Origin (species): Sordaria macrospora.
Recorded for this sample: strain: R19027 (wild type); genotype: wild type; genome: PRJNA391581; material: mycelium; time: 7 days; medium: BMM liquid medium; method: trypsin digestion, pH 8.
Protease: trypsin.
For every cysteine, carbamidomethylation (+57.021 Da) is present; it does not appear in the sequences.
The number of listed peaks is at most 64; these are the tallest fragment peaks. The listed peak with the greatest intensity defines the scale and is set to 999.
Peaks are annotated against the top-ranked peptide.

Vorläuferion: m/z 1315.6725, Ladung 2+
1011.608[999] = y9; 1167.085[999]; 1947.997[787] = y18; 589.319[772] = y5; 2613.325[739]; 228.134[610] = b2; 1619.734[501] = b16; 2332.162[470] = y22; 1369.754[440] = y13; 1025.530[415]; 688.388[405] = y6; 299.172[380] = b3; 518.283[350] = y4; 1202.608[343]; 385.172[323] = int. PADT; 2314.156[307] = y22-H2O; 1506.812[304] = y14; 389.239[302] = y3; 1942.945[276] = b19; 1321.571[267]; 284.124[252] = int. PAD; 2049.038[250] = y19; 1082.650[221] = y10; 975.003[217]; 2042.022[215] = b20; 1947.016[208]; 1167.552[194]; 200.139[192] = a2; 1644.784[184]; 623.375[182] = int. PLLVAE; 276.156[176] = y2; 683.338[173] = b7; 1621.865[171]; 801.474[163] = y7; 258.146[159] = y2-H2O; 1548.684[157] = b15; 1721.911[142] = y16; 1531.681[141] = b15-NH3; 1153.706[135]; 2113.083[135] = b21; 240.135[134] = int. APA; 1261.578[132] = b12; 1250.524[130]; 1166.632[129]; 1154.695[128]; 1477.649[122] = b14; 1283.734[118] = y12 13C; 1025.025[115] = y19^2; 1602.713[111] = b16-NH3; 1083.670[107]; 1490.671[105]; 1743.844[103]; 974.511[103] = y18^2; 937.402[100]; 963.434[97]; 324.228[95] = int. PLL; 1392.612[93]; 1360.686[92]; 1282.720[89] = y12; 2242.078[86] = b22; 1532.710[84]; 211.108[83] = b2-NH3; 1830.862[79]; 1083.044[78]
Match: NLAPADTPETNHSEAAPLLVAEIEK (0.99)
PTMs: none
Precursor error: +2.6 ppm
Explained intensity: 68%
Cleavages seen: 17 of 24
Organism: Sordaria macrospora
Residues whose order the peaks leave open: N1-L2, P4-D6, P8-E9, T10-N11, P17-L18, E24-K25